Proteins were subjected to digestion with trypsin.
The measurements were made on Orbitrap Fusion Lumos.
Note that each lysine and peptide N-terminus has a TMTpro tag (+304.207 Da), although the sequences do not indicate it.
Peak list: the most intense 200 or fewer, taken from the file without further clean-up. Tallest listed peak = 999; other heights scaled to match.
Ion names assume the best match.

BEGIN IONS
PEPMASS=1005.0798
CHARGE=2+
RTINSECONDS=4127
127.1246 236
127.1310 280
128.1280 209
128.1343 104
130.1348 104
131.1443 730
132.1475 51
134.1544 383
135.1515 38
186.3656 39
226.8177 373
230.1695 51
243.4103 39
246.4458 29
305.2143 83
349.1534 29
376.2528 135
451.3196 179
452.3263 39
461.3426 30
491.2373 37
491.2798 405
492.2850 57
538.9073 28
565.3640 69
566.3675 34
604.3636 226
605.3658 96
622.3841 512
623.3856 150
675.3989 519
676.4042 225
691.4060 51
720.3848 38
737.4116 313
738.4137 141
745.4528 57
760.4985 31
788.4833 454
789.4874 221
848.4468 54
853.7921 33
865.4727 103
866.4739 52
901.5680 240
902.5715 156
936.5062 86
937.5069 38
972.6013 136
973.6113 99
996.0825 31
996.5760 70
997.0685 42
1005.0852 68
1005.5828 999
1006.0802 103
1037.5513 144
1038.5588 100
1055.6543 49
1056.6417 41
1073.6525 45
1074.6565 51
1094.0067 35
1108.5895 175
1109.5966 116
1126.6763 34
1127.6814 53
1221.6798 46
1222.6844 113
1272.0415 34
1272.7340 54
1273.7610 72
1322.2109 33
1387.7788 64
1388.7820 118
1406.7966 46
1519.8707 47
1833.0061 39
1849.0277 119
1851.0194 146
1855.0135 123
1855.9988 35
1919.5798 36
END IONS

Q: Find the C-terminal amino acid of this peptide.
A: Lysine, K.

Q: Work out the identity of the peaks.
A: {"131.1443": "reporter ion", "675.3989": "b4", "622.3841": "y3", "788.4833": "b5", "491.2798": "b2", "134.1544": "reporter ion", "737.4116": "y4", "127.1310": "reporter ion", "901.5680": "b6", "127.1246": "reporter ion", "604.3636": "b3", "676.4042": "b4 isotope", "789.4874": "b5 isotope", "128.1280": "reporter ion", "451.3196": "y1", "1108.5895": "y8", "902.5715": "b6 isotope", "623.3856": "y3 isotope", "1037.5513": "y7", "738.4137": "y4 isotope", "972.6013": "b7", "376.2528": "b1", "1388.7820": "y11-NH3", "1109.5966": "y8 isotope", "130.1348": "reporter ion", "128.1343": "reporter ion", "865.4727": "y5", "1038.5588": "y7 isotope", "973.6113": "b7 isotope", "605.3658": "b3 isotope", "936.5062": "y6", "305.2143": "cleaved tag", "996.5760": "precursor-NH3 2+", "565.3640": "y2", "1005.0852": "precursor 2+", "1387.7788": "b11", "492.2850": "b2 isotope", "1272.7340": "b10", "848.4468": "y5-NH3", "866.4739": "y5 isotope", "1074.6565": "b8 isotope", "132.1475": "reporter ion", "1055.6543": "b8-H2O", "1221.6798": "y9", "1073.6525": "b8", "452.3263": "y1 isotope", "937.5069": "y6 isotope", "720.3848": "y4-NH3", "135.1515": "reporter ion", "1126.6763": "b9-H2O", "566.3675": "y2 isotope", "996.0825": "precursor-H2O 2+"}

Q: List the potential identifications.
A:
1) ADIAIIATAQN[Deamidated]GNK (prob. 99%)

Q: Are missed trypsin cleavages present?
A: No.